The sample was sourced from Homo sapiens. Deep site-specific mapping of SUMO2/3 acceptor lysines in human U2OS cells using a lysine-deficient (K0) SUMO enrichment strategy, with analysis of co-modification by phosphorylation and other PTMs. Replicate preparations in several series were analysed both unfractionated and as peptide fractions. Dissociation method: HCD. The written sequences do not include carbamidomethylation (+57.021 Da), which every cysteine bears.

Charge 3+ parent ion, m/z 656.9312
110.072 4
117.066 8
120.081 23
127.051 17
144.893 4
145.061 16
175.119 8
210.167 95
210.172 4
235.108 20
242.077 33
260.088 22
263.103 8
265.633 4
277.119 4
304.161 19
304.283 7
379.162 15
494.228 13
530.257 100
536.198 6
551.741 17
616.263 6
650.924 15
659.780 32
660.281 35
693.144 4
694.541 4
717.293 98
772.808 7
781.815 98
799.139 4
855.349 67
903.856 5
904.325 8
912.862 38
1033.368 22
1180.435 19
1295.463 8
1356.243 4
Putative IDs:
1) GSDFEDSEDREGDPEER, probability 99%
Modified residues: none; Molecular formula: C77H113N23O38; Calculated monoisotopic mass: 1967.7617 Da; Backbone bonds with an ion: 11 of 16; Taxon: Homo sapiens
Labelled peaks: a(2) = 117.066; immonium F = 120.081; b(2)-H2O = 127.051; b(2) = 145.061; y(1) = 175.119; int. DF-CO = 235.108; b(3)-H2O = 242.077; b(3) = 260.088; int. DF = 263.103; y(4)^2+ = 265.633; int. FE = 277.119; y(2) = 304.161; y(8)^2+ = 494.228; y(4) = 530.257; b(5) = 536.198; y(9)^2+ = 551.741; y(10)^2+ = 616.263; parent-H2O^3+ = 650.924; y(11)^2+ = 659.780; y(11)^2+ M+1 = 660.281; y(12)^2+ = 717.293; y(13)-H2O^2+ = 772.808; y(13)^2+ = 781.815; y(14)^2+ = 855.349; y(15)-H2O^2+ = 903.856; y(15)^2+ = 912.862